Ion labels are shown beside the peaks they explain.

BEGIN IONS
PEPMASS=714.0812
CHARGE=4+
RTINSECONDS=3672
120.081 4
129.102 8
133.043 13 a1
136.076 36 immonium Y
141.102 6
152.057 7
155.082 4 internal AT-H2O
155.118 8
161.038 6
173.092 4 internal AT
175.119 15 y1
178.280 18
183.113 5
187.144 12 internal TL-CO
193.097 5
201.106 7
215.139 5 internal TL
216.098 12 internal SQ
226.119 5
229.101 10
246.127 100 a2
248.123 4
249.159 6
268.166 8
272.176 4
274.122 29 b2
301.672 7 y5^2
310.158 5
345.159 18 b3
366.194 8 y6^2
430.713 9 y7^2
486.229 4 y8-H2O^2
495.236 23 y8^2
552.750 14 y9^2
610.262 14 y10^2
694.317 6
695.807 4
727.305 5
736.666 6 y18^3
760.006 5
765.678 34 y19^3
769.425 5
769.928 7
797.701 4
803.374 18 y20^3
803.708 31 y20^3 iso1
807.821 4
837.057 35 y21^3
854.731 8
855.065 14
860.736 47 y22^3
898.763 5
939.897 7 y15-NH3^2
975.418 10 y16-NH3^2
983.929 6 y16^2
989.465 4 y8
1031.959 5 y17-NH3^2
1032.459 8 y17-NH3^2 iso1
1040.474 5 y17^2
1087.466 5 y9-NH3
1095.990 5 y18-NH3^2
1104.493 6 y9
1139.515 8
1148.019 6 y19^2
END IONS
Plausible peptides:
#1 C[Carbamidomethyl]LATLSQIAYQRNDDDEEEAARER: very strong
Modified residues: carbamidomethylation on C1
Chemical formula: C115H185N37O46S
Error: -1.3 ppm
Share of listed intensity explained: 75%
Backbone bonds with an ion: 14 of 23
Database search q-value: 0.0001
Precursor neutral mass: 2852.296 Da

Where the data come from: Taxonomy: Mus musculus. Proximity labelling (BioID with BioSITe peptide enrichment) in mouse fibroblasts maps proteins at the nuclear lamina and lamin-associated domains (LADs). Cells expressing BirA-m6A-tracer with DD-Dam-LMNB1 were grown with or without shield-1 ligand, and compared with LAP2β-BioID and BirA-m6A-tracer-only controls. Enzyme used for proteolysis: trypsin. The instrument in this experiment was LTQ Orbitrap; ions were fragmented by HCD.